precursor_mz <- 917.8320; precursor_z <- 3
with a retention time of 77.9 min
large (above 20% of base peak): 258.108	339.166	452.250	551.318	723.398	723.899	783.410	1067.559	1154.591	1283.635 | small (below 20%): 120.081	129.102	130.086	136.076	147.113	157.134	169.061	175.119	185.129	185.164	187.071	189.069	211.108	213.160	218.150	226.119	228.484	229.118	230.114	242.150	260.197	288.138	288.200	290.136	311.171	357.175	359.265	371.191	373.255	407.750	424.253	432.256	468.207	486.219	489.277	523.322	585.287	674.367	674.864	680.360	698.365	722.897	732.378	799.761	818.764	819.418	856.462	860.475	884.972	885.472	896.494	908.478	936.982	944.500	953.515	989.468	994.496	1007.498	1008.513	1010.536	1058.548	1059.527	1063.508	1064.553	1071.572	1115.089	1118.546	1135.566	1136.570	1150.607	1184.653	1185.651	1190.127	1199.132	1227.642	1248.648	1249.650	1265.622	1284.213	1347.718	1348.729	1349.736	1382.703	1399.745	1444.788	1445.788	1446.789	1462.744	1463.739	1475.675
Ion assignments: [(157.134, "a2"), (175.119, "y1"), (185.129, "b2"), (373.255, "y3"), (407.750, "y7++"), (523.322, "b6"), (818.764, "y23+++"), (856.462, "y24+++"), (936.982, "y17++"), (994.496, "y18++"), (1058.548, "y19++"), (1067.559, "b21-NH3++"), (1115.089, "y20++"), (1150.607, "y21++"), (1190.127, "b23++"), (1199.132, "y22++"), (1227.642, "y23++")]
Likeliest peptide: ALLGPALKDAMLELNASNDRGIDVVR (prob. 90%)
PTMs: none | Calculated monoisotopic mass: 2750.4749 Da | Precursor mass error: -0.3 ppm | Intensity explained: 16% | Taxon: Homo sapiens | Observed mass: 2750.474 Da | Residues whose order the peaks leave open: A1-L2, A10-D19, R20-D23

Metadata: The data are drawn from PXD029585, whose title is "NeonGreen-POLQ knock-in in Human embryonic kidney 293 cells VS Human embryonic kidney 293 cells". The specimen is from Homo sapiens. Recorded for this sample: strain: HEK-293T; material: nuclear extract; extract: mNeonGreen-Trap immunoprecipitation. Proteolysis was carried out with trypsin. Precursors were fragmented using HCD; instrument: Orbitrap Exploris 480.